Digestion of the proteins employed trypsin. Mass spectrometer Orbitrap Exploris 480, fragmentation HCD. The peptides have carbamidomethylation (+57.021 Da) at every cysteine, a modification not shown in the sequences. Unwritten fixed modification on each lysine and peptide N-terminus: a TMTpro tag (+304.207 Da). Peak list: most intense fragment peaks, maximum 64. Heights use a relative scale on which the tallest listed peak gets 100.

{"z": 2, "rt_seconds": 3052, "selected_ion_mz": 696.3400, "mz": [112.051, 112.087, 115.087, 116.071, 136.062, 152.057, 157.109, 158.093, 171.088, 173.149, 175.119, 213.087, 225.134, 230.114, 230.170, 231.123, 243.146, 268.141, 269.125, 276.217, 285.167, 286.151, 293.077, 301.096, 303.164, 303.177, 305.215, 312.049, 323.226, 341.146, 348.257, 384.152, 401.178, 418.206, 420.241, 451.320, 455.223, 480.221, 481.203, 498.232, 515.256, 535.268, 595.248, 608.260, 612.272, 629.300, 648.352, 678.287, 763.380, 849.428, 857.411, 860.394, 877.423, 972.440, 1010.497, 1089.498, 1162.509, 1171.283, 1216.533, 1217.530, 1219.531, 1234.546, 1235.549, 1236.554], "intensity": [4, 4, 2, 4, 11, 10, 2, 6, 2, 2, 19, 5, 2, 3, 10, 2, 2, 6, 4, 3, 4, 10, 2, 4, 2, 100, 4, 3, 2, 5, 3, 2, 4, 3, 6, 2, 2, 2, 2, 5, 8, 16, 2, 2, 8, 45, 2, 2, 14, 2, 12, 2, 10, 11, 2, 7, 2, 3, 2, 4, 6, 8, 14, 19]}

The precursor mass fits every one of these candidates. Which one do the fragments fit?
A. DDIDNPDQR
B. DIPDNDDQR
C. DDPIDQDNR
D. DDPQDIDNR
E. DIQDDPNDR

Answer: A (DDIDNPDQR). Counting the matched b and y ions gives 13 for A, 6 for B, 5 for C, 5 for D and 3 for E.

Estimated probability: 99%
Fragment matches: {"175.119": "y1", "303.177": "y2", "418.206": "y3", "515.256": "y4", "629.300": "y5", "857.411": "y7", "972.440": "y8", "420.241": "b1", "535.268": "b2", "648.352": "b3", "763.380": "b4", "877.423": "b5", "1089.498": "b7", "157.109": "y1-H2O", "158.093": "y1-NH3", "285.167": "y2-H2O", "286.151": "y2-NH3", "401.178": "y3-NH3", "498.232": "y4-NH3", "612.272": "y5-NH3", "860.394": "b5-NH3", "849.428": "a5", "213.087": "internal PD", "341.146": "internal PDQ", "112.087": "immonium R-NH3", "305.215": "whole tag"}